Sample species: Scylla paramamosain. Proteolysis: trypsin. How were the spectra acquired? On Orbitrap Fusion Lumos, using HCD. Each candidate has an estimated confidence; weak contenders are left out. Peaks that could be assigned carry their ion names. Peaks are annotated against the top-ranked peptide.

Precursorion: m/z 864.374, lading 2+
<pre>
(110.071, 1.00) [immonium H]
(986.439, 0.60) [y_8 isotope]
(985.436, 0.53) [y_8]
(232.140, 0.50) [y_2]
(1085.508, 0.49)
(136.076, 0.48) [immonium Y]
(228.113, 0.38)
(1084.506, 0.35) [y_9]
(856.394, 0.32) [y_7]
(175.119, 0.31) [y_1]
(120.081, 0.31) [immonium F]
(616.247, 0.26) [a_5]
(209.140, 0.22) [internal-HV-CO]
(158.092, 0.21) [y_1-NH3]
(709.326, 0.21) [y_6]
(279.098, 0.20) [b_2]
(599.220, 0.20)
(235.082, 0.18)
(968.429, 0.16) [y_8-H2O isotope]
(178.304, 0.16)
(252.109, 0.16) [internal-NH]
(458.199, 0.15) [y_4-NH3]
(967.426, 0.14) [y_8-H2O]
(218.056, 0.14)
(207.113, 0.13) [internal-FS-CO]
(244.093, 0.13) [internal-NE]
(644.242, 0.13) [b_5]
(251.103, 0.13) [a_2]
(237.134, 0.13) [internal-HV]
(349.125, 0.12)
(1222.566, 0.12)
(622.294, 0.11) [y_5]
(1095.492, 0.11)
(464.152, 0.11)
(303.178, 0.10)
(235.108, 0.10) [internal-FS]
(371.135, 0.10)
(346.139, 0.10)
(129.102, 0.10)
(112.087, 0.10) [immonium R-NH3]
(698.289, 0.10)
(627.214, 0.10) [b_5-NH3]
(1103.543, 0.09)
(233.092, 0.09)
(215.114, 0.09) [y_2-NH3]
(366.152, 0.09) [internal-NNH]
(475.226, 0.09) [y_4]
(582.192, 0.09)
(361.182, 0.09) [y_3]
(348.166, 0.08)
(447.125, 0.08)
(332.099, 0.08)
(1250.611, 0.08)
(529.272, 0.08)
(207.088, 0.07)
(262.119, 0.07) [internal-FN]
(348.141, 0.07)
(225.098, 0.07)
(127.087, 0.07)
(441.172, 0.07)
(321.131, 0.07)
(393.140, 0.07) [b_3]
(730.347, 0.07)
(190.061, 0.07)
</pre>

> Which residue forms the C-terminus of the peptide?
Arginine [R].

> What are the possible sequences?
1) YDNNHVEFSFNEGR (confidence 99%)

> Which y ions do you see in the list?
y1, y2, y3, y4, y5, y6, y7, y8 and y9.

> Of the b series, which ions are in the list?
b2, b3 and b5.

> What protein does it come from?
Tyrosinase copper-binding domain-containing protein (O3P69_015398, A0AAW0T4D3), residues 509 to 522; it is shared, with other genes numbering 2.

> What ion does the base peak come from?
Ion immonium H is the peak at m/z 110.071: the immonium ion of histidine.